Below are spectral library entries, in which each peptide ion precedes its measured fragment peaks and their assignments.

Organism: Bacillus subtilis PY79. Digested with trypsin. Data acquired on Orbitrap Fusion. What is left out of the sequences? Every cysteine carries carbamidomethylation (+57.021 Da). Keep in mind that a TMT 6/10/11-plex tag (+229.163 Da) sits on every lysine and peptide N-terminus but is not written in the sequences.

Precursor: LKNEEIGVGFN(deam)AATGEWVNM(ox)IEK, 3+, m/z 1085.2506
120.081 -> 6 = F immonium, 159.077 -> 3 = internal TG, 159.092 -> 10 = W immonium, 176.160 -> 5
178.230 -> 9, 187.072 -> 3 = internal N(deam)A, 188.160 -> 3, 212.103 -> 2
230.171 -> 34 = cleaved tag, 248.181 -> 3, 258.161 -> 2, 259.123 -> 2
259.268 -> 100, 262.086 -> 3 = internal NM(ox), 288.119 -> 2 = internal TGE, 315.260 -> 2 = a1
343.255 -> 4 = b1, 350.761 -> 2 = b2++, 373.151 -> 2 = internal GEW, 376.277 -> 27 = y1
487.309 -> 3 = y2-H2O, 505.320 -> 25 = y2, 537.327 -> 6, 618.404 -> 16 = y3
700.512 -> 6 = b2, 701.439 -> 12 = y4-CH4SO, 744.450 -> 2, 765.438 -> 2 = y4
786.470 -> 3, 798.458 -> 5, 814.558 -> 8 = b3, 815.483 -> 32 = y5-CH4SO
821.962 -> 2 = b11-H2O++, 826.452 -> 2, 843.481 -> 2, 879.482 -> 6 = y5
887.523 -> 3, 914.549 -> 8 = y6-CH4SO, 915.533 -> 5, 915.604 -> 9 = a4
943.599 -> 25 = b4, 1044.647 -> 31 = a5, 1072.640 -> 78 = b5, 1100.630 -> 8 = y7-CH4SO
1157.717 -> 12, 1184.685 -> 2, 1185.723 -> 32 = b6, 1198.759 -> 4
1225.738 -> 3, 1240.714 -> 2, 1242.743 -> 78 = b7, 1286.692 -> 3 = y9-CH4SO
1313.823 -> 18 = a8, 1341.813 -> 30 = b8, 1389.766 -> 2, 1398.841 -> 33 = b9
1504.802 -> 3, 1517.912 -> 7 = a10, 1545.906 -> 6 = b10, 1660.934 -> 29 = b11
1703.977 -> 3 = a12, 1731.969 -> 16 = b12, 1803.015 -> 2 = b13, 2090.121 -> 5 = b16
Conf.: near certain, 99%